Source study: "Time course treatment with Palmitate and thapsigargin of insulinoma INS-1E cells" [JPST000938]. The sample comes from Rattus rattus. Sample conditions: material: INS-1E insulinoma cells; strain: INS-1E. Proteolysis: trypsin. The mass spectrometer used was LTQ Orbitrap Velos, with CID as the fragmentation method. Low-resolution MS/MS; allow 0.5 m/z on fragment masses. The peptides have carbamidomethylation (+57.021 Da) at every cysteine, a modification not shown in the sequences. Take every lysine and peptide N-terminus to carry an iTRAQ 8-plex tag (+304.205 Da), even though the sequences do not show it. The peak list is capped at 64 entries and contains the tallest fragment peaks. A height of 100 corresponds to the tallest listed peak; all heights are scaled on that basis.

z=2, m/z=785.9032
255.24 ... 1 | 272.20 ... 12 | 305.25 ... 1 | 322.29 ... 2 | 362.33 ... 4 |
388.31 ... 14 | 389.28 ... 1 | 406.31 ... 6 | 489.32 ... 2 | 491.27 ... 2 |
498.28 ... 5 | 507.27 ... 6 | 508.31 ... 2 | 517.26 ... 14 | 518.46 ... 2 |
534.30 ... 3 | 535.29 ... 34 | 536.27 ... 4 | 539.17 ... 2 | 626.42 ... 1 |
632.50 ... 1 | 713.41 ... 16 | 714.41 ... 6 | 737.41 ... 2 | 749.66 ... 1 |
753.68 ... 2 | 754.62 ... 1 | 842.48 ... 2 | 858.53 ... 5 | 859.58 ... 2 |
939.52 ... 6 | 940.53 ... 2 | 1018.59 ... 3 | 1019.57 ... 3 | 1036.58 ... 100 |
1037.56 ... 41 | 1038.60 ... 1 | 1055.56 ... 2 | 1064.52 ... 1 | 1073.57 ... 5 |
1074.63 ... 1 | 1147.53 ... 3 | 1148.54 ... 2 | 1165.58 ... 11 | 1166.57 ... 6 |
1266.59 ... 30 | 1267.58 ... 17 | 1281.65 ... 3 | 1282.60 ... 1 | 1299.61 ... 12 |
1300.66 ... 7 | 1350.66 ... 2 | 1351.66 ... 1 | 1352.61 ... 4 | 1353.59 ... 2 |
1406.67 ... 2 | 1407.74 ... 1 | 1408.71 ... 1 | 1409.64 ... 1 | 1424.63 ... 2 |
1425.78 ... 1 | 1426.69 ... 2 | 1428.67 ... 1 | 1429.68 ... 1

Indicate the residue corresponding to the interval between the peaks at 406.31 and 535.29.
Difference 128.98, in line with glutamate (E) (residue mass 129.04).

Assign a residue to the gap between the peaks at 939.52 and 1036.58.
The distance between the peaks is 97.06, which fits the residue mass of proline (P), 97.05.

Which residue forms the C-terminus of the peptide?
R (arginine).

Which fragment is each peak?
y2 272.20
y4 498.28
y6 713.41
y8 939.52
y9 1036.58
y10 1165.58
b1 406.31
b2 535.29
b5 858.53
b7 1073.57
b9 1299.61
y9-H2O 1018.59
y10-H2O 1147.53
b2-H2O 517.26
b7-H2O 1055.56
b9-H2O 1281.65
a2 507.27
b2-H2O M+1 518.46
b2 M+1 536.27
y6 M+1 714.41
b5 M+1 859.58
y8 M+1 940.53
y9 M+1 1037.56
b7 M+1 1074.63
y10 M+1 1166.57
b9 M+1 1300.66

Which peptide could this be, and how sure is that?
TEPPESQPEPR (prob. 0.99)

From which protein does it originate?
Zinc finger protein 512 (Zfp512, A0A8I6A0X6, Rattus norvegicus), residues 514 to 524.